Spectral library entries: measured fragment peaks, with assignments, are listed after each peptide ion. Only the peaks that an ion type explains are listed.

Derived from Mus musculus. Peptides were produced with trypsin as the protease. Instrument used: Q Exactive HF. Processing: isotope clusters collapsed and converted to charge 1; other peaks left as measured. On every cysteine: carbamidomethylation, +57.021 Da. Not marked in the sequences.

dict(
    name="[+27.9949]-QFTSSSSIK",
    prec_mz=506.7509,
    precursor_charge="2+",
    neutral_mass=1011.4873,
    x=[101.072, 120.081, 129.066, 129.103, 130.087, 147.113, 157.061, 173.129, 201.124, 260.198, 276.135, 286.119, 304.130, 347.230, 387.168, 434.262, 474.200, 521.295, 608.327, 691.365, 709.375, 856.444],
    I=[5, 100, 6, 25, 14, 24, 6, 3, 3, 8, 3, 11, 9, 4, 4, 4, 3, 10, 28, 3, 32, 3],
    annotation=["immonium Q", "immonium F", "a1", "y1-H2O", "y1-NH3", "y1", "b1", "int(SI-CO)", "int(SI)", "y2", "a2", "b2-H2O", "b2", "y3", "b3-H2O", "y4", "b4-H2O", "y5", "y6", "y7-H2O", "y7", "y8"]
)
Reliability: 0.90

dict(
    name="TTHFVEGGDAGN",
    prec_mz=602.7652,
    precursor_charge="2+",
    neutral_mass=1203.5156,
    x=[102.056, 110.072, 120.081, 133.061, 172.072, 173.056, 190.083, 230.077, 243.109, 244.093, 261.120, 459.237, 487.231, 586.300, 715.342, 944.412, 1015.448, 1072.469],
    I=[4, 18, 7, 100, 10, 56, 43, 5, 4, 15, 8, 4, 23, 18, 10, 17, 6, 4],
    annotation=["immonium E", "immonium H", "immonium F", "y1", "y2-H2O", "y2-NH3", "y2", "int(GGD)", "y3-H2O", "y3-NH3", "y3", "a4", "b4", "b5", "b6", "b9", "b10", "b11"]
)
Reliability: 0.99